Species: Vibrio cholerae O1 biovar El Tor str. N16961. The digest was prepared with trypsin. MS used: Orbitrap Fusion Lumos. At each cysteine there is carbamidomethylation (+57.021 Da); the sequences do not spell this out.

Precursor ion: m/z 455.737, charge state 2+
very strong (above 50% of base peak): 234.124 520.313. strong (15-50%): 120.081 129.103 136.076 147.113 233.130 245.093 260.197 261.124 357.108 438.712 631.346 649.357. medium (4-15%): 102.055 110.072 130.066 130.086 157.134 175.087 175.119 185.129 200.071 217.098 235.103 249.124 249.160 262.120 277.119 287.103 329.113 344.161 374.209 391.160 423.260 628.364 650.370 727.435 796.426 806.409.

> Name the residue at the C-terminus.
Lysine (K)

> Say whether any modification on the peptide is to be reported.
No, there is none to report.

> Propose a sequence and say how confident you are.
NFEPYIK, probability 99%

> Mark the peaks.
102.055 imm(E); 120.081 imm(F); 129.103 y1-H2O+; 130.086 y1-NH3+; 136.076 imm(Y); 147.113 y1+; 233.130 internal PY-CO; 234.124 a2+; 245.093 b2-NH3+; 249.124 internal FE-CO; 260.197 y2+; 261.124 internal PY; 262.120 b2+; 277.119 internal FE; 374.209 internal PYI; 391.160 b3+; 423.260 y3+; 520.313 y4+; 631.346 y5-H2O+; 649.357 y5+; 796.426 y6+